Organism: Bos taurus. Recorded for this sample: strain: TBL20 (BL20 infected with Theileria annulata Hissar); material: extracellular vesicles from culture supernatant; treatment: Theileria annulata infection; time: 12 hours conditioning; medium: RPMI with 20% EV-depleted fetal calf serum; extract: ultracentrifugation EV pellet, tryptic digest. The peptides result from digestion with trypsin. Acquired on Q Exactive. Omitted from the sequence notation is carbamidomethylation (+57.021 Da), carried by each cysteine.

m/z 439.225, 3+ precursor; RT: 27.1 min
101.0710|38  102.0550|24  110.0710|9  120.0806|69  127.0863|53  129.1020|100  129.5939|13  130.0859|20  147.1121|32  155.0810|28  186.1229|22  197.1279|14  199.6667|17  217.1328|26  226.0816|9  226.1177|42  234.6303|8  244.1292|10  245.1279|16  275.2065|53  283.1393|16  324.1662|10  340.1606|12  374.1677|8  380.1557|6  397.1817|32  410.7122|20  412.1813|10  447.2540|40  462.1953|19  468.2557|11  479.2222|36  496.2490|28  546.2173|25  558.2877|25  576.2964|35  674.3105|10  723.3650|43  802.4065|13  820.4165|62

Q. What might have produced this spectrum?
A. GPQNVPFEGDKK [0.99]

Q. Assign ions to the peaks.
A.
imm. Q 101.0710
imm. E 102.0550
imm. F 120.0806
a2 127.0863
y1-H2O 129.1020
y2-NH3++ 129.5939
y1-NH3 130.0859
y1 147.1121
b2 155.0810
int(VP) 197.1279
int(PF-CO) 217.1328
int(PQ) 226.1177
int(DK) 244.1292
int(PF) 245.1279
y2 275.2065
b3 283.1393
int(PQN) 340.1606
int(PFE) 374.1677
b4-NH3 380.1557
b4 397.1817
y7++ 410.7122
y4 447.2540
a5 468.2557
b5-NH3 479.2222
b5 496.2490
int(PFEGD) 546.2173
y5-H2O 558.2877
y5 576.2964
int(PFEGDK) 674.3105
y6 723.3650
y7-H2O 802.4065
y7 820.4165